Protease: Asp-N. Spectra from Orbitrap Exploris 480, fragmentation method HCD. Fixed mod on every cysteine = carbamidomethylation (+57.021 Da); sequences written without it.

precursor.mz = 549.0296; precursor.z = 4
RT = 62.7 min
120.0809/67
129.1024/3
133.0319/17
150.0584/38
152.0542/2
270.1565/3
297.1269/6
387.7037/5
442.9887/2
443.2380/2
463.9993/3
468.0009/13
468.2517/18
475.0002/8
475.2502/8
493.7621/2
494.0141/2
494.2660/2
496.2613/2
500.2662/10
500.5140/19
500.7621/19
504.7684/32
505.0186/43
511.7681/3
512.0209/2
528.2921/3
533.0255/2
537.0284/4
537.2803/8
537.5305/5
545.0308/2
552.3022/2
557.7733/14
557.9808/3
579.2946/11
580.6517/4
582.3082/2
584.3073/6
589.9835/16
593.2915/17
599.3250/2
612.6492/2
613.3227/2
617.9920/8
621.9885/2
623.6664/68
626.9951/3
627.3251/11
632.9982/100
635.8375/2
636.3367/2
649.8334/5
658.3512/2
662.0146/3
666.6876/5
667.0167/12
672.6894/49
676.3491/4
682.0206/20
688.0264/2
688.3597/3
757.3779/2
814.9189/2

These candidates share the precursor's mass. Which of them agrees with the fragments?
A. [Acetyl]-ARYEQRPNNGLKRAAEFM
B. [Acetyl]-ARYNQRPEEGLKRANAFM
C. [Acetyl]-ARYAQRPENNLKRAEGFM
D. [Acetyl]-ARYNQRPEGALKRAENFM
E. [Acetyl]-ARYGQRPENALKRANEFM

Result: E, [Acetyl]-ARYGQRPENALKRANEFM.

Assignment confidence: 99%
Ion assignments:
| m/z | ion |
|---|---|
| 120.08 | imm F |
| 150.06 | y1 |
| 270.16 | b2 |
| 297.13 | y2 |
| 387.70 | b6^2 |
| 504.77 | y8^2 |
| 528.29 | b13^3 |
| 557.77 | b9^2 |
| 589.98 | b15^3 |
| 593.29 | b10^2 |
| 633.00 | b16^3 |
| 649.83 | b11^2 |
| 682.02 | b17^3 |
| 757.38 | b6-NH3 |